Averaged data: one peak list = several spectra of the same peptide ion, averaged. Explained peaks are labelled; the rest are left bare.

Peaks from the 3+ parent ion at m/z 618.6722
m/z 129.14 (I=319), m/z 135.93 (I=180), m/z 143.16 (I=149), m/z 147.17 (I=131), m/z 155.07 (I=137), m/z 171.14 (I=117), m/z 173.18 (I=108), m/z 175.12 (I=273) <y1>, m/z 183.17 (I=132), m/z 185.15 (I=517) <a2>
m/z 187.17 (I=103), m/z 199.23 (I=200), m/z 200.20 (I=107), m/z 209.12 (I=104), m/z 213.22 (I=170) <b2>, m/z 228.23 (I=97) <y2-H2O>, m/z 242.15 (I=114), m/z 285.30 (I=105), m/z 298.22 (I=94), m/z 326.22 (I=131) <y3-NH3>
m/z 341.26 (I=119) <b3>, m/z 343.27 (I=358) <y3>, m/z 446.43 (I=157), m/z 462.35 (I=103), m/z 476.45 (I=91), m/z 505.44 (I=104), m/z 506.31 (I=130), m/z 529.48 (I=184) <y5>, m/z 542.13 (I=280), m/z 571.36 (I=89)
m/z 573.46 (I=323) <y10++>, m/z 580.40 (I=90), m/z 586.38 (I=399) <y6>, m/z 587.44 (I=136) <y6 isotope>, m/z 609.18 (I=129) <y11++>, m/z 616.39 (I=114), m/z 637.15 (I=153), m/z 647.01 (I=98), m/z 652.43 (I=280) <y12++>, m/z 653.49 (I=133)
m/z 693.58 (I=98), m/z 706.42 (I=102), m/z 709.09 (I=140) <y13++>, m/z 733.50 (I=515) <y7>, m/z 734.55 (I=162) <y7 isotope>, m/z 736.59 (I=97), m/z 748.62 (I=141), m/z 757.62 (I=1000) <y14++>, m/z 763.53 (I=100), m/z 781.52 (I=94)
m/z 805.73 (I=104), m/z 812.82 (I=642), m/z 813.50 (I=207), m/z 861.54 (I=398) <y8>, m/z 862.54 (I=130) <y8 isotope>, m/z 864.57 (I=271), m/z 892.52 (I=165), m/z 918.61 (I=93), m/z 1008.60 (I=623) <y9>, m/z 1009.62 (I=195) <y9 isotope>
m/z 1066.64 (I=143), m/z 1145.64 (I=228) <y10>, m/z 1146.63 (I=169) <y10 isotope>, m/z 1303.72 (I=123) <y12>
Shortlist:
1. LVQPLSAHFQFGSVPAR - 0.99
Formula: C86H132N24O22
Calculated mass: 1852.9948 Da
Backbone bonds with an ion: 13 of 16
Residues the ladder does not order: L1-V2, S13-V14, P15-A16

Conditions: The sample was obtained from Zea mays. Acquired with HCD fragmentation. Fragments were measured at unit resolution, so match them within 0.5 m/z.